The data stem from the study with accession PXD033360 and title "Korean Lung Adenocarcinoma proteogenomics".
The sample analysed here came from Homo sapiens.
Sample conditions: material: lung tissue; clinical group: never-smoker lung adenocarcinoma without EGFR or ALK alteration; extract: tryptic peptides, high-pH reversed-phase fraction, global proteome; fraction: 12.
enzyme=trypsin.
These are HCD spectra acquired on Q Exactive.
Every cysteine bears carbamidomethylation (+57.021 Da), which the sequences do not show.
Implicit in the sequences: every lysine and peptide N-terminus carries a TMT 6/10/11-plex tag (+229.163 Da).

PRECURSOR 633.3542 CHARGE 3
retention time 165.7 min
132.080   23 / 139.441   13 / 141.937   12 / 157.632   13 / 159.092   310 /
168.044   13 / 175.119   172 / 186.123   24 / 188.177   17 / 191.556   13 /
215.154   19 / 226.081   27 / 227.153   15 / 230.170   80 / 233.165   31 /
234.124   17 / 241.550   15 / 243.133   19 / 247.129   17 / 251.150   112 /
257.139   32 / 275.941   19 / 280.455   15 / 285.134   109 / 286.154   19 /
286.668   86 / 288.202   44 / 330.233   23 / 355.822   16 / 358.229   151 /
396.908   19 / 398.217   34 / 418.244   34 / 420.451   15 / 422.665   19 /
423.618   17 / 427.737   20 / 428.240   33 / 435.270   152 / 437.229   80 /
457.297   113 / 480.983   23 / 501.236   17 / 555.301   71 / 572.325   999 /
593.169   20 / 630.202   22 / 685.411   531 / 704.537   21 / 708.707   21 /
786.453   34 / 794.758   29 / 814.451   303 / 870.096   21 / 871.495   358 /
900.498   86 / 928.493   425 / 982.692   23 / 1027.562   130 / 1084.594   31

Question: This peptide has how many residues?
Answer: It contains 13 residues.

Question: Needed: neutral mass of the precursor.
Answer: With 1.00728 as the proton mass, (m/z − 1.00728) × 3 = 1897.041 Da.

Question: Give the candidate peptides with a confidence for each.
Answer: QVDLENVWLHFIR [0.99]

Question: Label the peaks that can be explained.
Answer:
159.09,Imm-W
175.12,y1
230.17,cleaved tag
243.13,int. LE
251.15,int. LH
257.14,int. HF-CO
285.13,int. HF
286.15,int. VW
286.67,y4²⁺
288.20,y2
330.23,a1
358.23,b1
398.22,int. LHF
418.24,y3-NH3
427.74,y6-NH3²⁺
435.27,y3
437.23,int. WLH
457.30,b2
555.30,b3-NH3
572.33,b3
685.41,b4
786.45,a5
814.45,b5
871.50,y6
900.50,a6
928.49,b6
1027.56,b7
1084.59,y8

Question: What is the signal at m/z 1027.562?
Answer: The annotation at m/z 1027.562 is b7, which stands for the first 7 residues (QVDLENV), charge 1+.

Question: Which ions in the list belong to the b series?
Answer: b1, b2, b3, b4, b5, b6 and b7.

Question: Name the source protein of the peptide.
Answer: Procollagen-lysine,2-oxoglutarate 5-dioxygenase 2 (PLOD2, O00469), residues 615 to 627.

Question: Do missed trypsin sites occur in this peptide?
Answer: It has none.